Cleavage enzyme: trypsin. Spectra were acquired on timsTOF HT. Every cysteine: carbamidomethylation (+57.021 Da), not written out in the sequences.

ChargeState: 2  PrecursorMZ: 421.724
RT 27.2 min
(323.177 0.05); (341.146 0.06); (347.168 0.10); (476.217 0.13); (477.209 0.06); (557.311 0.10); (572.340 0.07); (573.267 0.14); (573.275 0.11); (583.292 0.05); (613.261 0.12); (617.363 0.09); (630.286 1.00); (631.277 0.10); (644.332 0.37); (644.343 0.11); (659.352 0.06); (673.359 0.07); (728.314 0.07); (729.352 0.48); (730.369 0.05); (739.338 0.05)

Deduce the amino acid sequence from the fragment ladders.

The precursor ion at m/z 421.724 carries charge 2+, so its neutral mass is 841.433 Da.

y series from the C-terminal end, starting value H2O + H+ (19.018):
y? 347.168: +328.150 = a gap of unknown composition
y? 476.217: +129.049 = E
y? 573.267: +97.050 = P
y? 630.286: +57.019 = G
y? 729.352: +99.066 = V
Beyond the last y ion, up to the whole peptide (MH+): 113.09 = L/I

So far the sequence reads LVGPE<328.150>, with masses in place of the unread parts. Leu and Ile weigh the same, so both are written L.

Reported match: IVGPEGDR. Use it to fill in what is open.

GDR weighs 328.150, for the gap of 328.150.
The whole peptide comes to 841.429 Da, against 841.433 measured.

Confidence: 0.99
Interpreted peaks: {"int GPEG": 341.146, "y3+": 347.168, "y4+": 476.217, "y5+": 573.267, "y6-NH3+": 613.261, "y6+": 630.286, "y7+": 729.352}